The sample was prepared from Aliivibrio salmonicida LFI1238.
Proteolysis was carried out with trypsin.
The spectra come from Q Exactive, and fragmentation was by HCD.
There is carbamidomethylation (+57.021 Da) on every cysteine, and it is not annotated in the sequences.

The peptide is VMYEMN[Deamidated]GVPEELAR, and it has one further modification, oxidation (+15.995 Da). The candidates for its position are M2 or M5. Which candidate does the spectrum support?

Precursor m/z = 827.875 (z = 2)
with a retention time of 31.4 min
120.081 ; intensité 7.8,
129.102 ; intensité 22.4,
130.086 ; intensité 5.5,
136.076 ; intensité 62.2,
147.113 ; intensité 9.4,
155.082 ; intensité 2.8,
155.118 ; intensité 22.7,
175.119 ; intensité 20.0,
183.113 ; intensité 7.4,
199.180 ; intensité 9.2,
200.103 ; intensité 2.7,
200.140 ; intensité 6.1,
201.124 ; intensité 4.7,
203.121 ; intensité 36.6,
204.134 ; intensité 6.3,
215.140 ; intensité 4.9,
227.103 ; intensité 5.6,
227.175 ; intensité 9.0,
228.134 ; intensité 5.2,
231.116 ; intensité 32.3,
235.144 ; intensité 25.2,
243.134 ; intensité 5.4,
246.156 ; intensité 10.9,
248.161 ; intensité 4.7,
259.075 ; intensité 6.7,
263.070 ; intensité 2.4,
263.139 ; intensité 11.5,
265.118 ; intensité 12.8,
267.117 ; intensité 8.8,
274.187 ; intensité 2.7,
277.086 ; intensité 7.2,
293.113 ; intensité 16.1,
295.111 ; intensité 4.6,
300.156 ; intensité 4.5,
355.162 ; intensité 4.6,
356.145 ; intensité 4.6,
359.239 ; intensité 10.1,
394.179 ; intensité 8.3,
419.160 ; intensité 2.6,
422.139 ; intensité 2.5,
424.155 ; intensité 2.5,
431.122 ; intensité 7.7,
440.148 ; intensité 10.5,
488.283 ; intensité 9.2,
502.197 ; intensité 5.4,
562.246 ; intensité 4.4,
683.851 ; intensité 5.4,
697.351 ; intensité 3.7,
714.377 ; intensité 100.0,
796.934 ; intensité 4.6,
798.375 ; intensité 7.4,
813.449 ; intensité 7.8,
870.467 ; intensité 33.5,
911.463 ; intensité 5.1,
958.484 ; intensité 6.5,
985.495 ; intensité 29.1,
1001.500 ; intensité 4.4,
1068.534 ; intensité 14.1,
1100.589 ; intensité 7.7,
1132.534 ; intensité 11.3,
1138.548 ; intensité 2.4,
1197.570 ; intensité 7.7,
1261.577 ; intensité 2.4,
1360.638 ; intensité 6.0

The fragment evidence, b(2) at 231.116, b(3) at 394.179 and y(10) at 1132.534, agrees with M5 but not with M2. The site of modification is M5; the peptide is VMYEM[Oxidation]N[Deamidated]GVPEELAR.

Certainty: very strong, 99%
Assignments:
immonium Y	136.08
y(1)	175.12
a(2)	203.12
int(EL-CO)	215.14
int(PE)	227.10
b(2)	231.12
int(EL)	243.13
y(2)	246.16
int(EM[Oxidation]-H2O)	259.08
int(M[Oxidation]N[Deamidated])	263.07
int(YE-CO)	265.12
int(MY-CO)	267.12
int(EM[Oxidation])	277.09
int(YE)	293.11
int(MY)	295.11
int(PEE)	356.15
y(3)	359.24
b(3)	394.18
int(M[Oxidation]N[Deamidated]GV)	419.16
int(YEM[Oxidation]-H2O)	422.14
int(MYE)	424.16
int(YEM[Oxidation])	440.15
y(4)	488.28
y(6)-NH3	697.35
y(6)	714.38
y(7)	813.45
y(8)	870.47
y(9)	985.50
y(10)-CH4SO	1068.53
y(10)	1132.53
y(11)-CH4SO	1197.57
y(11)	1261.58
y(12)-CH4SO	1360.64